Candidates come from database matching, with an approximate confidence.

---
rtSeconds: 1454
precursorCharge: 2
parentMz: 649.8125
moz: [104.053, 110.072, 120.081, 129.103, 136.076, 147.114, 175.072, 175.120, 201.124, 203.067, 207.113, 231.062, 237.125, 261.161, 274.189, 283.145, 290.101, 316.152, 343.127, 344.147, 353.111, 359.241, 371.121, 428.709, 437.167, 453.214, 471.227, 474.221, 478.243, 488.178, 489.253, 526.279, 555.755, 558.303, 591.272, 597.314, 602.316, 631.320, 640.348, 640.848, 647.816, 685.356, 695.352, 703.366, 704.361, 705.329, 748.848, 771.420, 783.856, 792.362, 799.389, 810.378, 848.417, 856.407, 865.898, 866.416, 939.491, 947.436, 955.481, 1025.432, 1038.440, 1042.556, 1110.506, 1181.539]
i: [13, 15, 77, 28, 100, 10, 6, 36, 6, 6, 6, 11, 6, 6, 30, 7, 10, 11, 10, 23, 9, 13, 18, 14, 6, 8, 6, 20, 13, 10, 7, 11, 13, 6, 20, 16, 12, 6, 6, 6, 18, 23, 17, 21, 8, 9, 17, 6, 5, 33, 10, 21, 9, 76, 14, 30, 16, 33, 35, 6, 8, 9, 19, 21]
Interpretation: DDIVGW[Oxidation]AHDVR
Confidence: strong, 90%
Also possible: none close
Modified residues: oxidation on W6
Matched intensity: 28%
Backbone bonds with an ion: 8 of 10
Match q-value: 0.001
From protein: Flavodoxin (DVU_2680, P00323)
Location: 135-145
Observed mass: 1297.610 Da
Order not shown by the fragments: H8-D9
Fragment annotation: 175.120 = y1, 274.189 = y2, 526.279 = y4, 597.314 = y5, 799.389 = y6, 856.407 = y7, 428.709 = y7²⁺, 955.481 = y8, 478.243 = y8²⁺, 231.062 = b2, 344.147 = b3, 1025.432 = b9, 203.067 = a2, 316.152 = a3, 110.072 = imm H

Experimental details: The study's record names Nitratidesulfovibrio vulgaris str. Hildenborough and Methanococcus maripaludis S2. Experimental condition: material: whole cells; medium: CCMA medium, anaerobic, 37 °C; time: stationary phase. The protease here was trypsin. Acquisition details: instrument Orbitrap Exploris 480, fragmentation HCD.